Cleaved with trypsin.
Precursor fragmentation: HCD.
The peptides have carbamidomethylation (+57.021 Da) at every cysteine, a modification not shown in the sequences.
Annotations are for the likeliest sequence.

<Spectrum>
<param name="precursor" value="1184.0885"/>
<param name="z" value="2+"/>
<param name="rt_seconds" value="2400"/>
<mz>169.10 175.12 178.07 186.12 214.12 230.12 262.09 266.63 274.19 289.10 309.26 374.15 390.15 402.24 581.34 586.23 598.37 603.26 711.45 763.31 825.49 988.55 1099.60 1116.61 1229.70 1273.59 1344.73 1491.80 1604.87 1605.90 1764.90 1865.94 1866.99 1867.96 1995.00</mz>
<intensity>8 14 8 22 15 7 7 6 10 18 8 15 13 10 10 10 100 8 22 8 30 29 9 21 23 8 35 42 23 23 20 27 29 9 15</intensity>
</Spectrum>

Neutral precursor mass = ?
Computed: 2366.162 Da. Method: (m/z − 1.00728) × 2.

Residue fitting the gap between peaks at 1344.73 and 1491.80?
Taking the difference yields 147.07, in agreement with phenylalanine (F), residue mass 147.07.

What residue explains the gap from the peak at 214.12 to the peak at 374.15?
gap=160.03; residue=cysteine (C) with carbamidomethylation; residue mass=160.03

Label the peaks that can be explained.
598.37 is y5 | 1491.80 is y12 | 1344.73 is y11 | 825.49 is y7 | 988.55 is y8 | 1865.94 is y15 | 1604.87 is y13 | 1229.70 is y10 | 186.12 is a2 | 711.45 is y6 | 1116.61 is y9 | 1764.90 is y14 | 289.10 is int(CQ) | 374.15 is b3 | 214.12 is b2 | 175.12 is y1 | 390.15 is int(CQT) | 586.23 is b5-NH3 | 402.24 is y3 | 274.19 is y2 | 581.34 is y5-NH3 | 1099.60 is y9-NH3 | 603.26 is b5 | 262.09 is int(TC)

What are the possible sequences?
NVCQTCLFDLQYNLPVQVR
Match confidence: 0.99

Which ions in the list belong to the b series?
b2, b3 and b5.